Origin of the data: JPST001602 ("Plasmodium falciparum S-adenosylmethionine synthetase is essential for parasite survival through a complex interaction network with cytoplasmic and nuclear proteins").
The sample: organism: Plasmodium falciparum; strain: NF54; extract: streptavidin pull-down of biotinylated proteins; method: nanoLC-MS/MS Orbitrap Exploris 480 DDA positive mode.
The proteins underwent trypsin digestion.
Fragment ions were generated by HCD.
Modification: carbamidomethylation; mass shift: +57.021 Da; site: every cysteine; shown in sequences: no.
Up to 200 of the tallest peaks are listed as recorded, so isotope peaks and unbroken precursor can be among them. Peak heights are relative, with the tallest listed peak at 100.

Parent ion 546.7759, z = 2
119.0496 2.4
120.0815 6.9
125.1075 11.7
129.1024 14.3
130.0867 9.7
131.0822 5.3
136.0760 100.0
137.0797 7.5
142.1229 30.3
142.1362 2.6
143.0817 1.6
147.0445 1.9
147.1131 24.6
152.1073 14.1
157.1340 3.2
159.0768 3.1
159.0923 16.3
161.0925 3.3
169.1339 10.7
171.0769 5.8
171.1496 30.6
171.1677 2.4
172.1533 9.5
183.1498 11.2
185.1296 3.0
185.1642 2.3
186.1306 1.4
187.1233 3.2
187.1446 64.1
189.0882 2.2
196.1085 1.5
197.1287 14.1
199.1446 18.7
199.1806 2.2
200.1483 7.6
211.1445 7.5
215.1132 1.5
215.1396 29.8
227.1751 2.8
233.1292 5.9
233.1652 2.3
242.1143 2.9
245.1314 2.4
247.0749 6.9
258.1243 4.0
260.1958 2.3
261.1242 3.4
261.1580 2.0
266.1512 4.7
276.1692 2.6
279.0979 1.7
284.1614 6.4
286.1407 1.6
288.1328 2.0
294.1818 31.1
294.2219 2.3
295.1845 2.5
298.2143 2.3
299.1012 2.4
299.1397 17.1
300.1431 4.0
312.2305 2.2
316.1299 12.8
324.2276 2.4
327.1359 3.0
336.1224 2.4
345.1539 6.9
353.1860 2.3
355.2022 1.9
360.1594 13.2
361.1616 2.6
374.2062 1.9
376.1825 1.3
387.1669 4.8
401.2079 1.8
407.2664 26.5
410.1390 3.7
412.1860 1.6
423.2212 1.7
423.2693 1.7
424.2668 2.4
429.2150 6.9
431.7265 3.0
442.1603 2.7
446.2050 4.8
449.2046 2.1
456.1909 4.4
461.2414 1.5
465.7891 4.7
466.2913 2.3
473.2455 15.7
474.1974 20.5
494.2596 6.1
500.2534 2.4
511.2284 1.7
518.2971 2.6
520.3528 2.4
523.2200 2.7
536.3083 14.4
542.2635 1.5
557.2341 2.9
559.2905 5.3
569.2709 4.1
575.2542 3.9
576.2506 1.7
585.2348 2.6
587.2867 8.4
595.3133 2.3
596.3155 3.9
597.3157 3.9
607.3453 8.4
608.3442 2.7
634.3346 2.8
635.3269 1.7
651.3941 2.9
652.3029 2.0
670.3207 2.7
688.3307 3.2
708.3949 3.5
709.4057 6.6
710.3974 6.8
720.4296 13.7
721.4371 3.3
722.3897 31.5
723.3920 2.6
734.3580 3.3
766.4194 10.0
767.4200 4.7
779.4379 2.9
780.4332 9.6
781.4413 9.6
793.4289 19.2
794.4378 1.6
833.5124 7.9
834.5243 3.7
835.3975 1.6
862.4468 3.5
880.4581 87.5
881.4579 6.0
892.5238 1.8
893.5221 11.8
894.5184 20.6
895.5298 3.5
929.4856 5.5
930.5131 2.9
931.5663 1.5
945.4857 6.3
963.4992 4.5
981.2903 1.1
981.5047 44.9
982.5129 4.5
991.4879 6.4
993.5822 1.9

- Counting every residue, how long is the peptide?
  Peptide length = 8 residues.

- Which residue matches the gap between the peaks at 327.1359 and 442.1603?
  Gap of 115.0244 observed, consistent with residue mass 115.0269 for aspartate (D).

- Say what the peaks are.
  120.0815 [F immonium]; 129.1024 [y1-H2O]; 130.0867 [y1-NH3]; 136.0760 [Y immonium]; 137.0797 [Y immonium isotope]; 147.1131 [y1]; 276.1692 [y2-H2O]; 294.1818 [y2]; 295.1845 [y2 isotope]; 299.1397 [a2]; 300.1431 [a2 isotope]; 327.1359 [b2]; 360.1594 [internal DML]; 361.1616 [internal DML isotope]; 407.2664 [y3]; 410.1390 [internal YDM]; 442.1603 [b3]; 473.2455 [internal DMLI]; 520.3528 [y4]; 523.2200 [internal YDML]; 651.3941 [y5]; 766.4194 [y6]; 767.4200 [y6 isotope]; 929.4856 [y7]

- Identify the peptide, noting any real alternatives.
  YYDMLIFK, probability 99%
Likely co-fragmented peptide: VVLALGDYLK (2+, m/z 545.83): 199.1446 [b2]; 260.1958 [y2]; 312.2305 [b3]; 595.3133 [y5]; 708.3949 [y6]; 779.4379 [y7]